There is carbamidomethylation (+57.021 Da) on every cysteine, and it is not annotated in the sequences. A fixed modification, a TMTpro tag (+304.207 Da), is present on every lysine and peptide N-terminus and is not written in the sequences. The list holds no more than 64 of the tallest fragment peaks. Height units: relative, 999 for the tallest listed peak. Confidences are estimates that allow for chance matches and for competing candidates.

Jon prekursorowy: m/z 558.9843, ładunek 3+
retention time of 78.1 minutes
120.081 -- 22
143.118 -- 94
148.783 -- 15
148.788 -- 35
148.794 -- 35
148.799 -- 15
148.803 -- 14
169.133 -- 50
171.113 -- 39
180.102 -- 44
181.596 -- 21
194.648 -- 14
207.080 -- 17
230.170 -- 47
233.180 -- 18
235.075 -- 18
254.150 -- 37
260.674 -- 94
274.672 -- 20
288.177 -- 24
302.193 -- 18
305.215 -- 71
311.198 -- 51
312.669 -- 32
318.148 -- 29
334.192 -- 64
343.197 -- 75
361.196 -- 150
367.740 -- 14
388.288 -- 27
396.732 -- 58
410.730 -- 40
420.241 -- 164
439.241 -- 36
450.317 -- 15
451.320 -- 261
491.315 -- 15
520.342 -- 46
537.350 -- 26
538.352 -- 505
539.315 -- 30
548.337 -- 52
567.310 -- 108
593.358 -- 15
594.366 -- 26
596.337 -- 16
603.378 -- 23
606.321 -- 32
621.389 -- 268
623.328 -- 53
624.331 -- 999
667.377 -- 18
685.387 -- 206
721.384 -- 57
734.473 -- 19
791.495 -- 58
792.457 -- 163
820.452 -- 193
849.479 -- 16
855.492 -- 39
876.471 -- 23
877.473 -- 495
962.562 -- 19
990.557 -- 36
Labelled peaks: 451.320 y1 | 538.352 y2 | 685.387 y3 | 343.197 y3++ | 855.492 y5 | 420.241 b1 | 567.310 b2 | 624.331 b3 | 721.384 b4 | 820.452 b5 | 877.473 b6 | 990.557 b7 | 520.342 y2-H2O | 260.674 y2-H2O++ | 621.389 y3-CH4SO | 667.377 y3-H2O | 311.198 y3-CH4SO++ | 334.192 y3-H2O++ | 734.473 y4-CH4SO | 791.495 y5-CH4SO | 606.321 b3-H2O | 539.315 a2 | 596.337 a3 | 792.457 a5 | 849.479 a6 | 962.562 a7 | 143.118 internal GI-CO | 171.113 internal GI | 207.080 internal M(ox)S-CO | 235.075 internal M(ox)S | 254.150 internal GPV | 318.148 internal GIM(ox) | 120.081 immonium F | 305.215 tag ion
Candidate sequences:
1. DFGPVGIM(ox)SK (firm, 99%)
Modifications: oxidation on M8; Calculated mass: 1673.9308 Da; Intensity explained: 82%; Bonds covered: 9 of 9; Protein: Cytochrome P450 3A11 (Cyp3a11, Q64459); Neutral mass: 1673.931 Da; Residues the ladder does not order: none

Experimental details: The sample analysed here came from Mus musculus. Conditions of this sample: material: liver; mixed channels: liver from 8 mouse strains (129S1/SvImJ, A/J, C57BL/6J, CAST/EiJ, NOD/ShiLtJ, NZO/HlLtJ, PWK/PhJ, WSB/EiJ). Proteolysis was carried out with trypsin. MS instrument: Orbitrap Eclipse | fragmentation: HCD.